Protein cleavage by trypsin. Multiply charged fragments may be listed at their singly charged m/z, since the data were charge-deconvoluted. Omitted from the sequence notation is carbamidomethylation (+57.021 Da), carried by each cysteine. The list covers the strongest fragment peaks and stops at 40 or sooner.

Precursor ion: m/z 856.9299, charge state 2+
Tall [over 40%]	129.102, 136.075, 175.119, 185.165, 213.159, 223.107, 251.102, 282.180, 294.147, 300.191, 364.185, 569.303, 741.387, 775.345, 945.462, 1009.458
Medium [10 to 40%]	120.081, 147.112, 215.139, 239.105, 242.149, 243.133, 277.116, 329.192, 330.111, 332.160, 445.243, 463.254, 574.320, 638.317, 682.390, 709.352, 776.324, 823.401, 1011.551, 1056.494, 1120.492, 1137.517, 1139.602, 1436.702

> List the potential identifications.
- IVSYLQGENAGSSIM[Oxidation]K (99%)

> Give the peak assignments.
a2 (185.17); b2 (213.16); immonium Y (136.08); y10-64 (945.46); y10 (1009.46); SY internal (251.10); b3-18 (282.18); SY-28 internal (223.11); y1-18 (129.10); b3 (300.19); y2 (294.15); SYL internal (364.19); y1 (147.11); y6 (638.32); y11-17 (1120.49); LQ internal (242.15); b4-18 (445.24); y14-64 (1436.70); y8 (823.40); y7 (709.35); y11 (1137.52); b4 (463.25); y6-64 (574.32)

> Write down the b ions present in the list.
b2, b3 and b4.